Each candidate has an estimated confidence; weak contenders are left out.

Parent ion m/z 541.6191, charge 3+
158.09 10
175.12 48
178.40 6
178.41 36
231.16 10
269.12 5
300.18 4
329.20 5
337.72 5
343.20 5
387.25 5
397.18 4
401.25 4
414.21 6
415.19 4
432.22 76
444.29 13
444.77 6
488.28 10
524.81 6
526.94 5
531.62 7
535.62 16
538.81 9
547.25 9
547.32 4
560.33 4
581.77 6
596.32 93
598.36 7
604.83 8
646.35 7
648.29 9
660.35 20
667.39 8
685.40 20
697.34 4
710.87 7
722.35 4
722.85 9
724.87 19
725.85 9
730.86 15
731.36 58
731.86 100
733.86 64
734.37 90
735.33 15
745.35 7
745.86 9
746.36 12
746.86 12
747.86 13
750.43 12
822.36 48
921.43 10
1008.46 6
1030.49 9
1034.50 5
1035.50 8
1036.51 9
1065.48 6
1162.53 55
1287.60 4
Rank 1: (+304.21)-RPGSVSSTDQER
Estimated probability: 99%
Other candidates: none in contention
Chemical formula: C59[13C]7H112N20[15N]2O25 | Monoisotopic mass: 1621.8345 Da | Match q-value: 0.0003 | From protein: Probable E3 ubiquitin-protein ligase IRF2BPL (IRF2BPL, Q9H1B7) | Position in protein: 331-342 | Protein's organism: Homo sapiens | Observed mass: 1621.835 Da
Ion assignments:
ion	m/z
y1-NH3	158.09
y1	175.12
b1++	231.16
b4-NH3++	343.20
b5++	401.25
y3-H2O	414.21
y3-NH3	415.19
y3	432.22
b6++	444.77
b7++	488.28
p-H2O+++	535.62
b8++	538.81
y4	547.25
y11++	581.77
b9++	596.32
b3-NH3	598.36
y5	648.29
b10++	660.35
b4-NH3	685.40
b11++	724.87
y6	735.33
y7	822.36
y8	921.43
y9	1008.46
y10	1065.48
y11	1162.53

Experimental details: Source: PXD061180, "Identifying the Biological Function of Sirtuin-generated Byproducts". The biological material was derived from Homo sapiens. The protease here was trypsin. Run on Orbitrap Fusion Lumos, fragmented with HCD.